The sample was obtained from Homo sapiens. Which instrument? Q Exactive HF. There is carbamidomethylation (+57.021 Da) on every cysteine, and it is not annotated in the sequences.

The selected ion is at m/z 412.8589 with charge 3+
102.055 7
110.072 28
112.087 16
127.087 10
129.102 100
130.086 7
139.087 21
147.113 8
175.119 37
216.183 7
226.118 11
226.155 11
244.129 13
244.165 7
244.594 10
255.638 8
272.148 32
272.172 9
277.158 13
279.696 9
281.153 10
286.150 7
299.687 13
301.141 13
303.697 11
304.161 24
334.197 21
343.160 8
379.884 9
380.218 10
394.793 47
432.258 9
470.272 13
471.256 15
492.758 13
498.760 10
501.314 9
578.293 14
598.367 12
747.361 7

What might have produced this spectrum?
1) S(ph)PPKADEKER [99%]

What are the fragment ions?
175.119: y1, 304.161: y2, 432.258: y3, 281.153: y4^2+, 747.361: y6, 286.150: y2-H2O, 272.148: y4-H2O^2+, 578.293: b6-H3PO4, 102.055: Imm-E, 112.087: Imm-R-NH3

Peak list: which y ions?
y1, y2, y3, y4 and y6.

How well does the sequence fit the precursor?
Compared with the calculated m/z (412.8589), the error amounts to +0.1 ppm.